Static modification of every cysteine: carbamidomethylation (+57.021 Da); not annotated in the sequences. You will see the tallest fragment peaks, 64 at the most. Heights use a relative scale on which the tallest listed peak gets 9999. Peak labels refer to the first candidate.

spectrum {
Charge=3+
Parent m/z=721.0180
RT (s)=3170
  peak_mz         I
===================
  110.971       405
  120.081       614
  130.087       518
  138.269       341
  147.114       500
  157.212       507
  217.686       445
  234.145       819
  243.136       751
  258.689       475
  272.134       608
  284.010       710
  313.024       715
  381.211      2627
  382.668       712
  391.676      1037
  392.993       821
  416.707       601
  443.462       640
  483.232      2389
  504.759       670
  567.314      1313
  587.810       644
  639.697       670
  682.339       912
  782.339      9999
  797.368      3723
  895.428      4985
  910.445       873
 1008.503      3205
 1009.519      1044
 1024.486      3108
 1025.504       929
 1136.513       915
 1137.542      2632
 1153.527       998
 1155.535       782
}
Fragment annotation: 147.114 y1 +K, 234.145 y2 +S, 381.211 y3 +F, 567.314 y5 +SV, 682.339 y6 +D, 797.368 y7 +D, 910.445 y8 +L, 1024.486 y9 +N, 1153.527 y10 +E, 272.134 b2 +RD, 483.232 b4 +PN, 782.339 b7 +PSD, 391.676 b7++, 895.428 b8 +L, 1008.503 b9 +L, 504.759 b9++, 1137.542 b10 +E, 130.087 y1-NH3, 1136.513 y10-NH3, 382.668 b7-H2O++, 243.136 internal-LE, 120.081 immonium F
Match: RDPNPSDLLENLDDSVFSK 99%
Formula: C92H145N25O35
Protein: Male-specific lethal 1 homolog (MSL1, Q68DK7)
Protein positions: 487-505
Protein's organism: Homo sapiens
Precursor neutral mass: 2160.032 Da
Residues the ladder does not order: R1-D2, P3-N4, P5-D7, S15-V16

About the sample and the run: Organism of origin: Homo sapiens. Acquired with HCD fragmentation.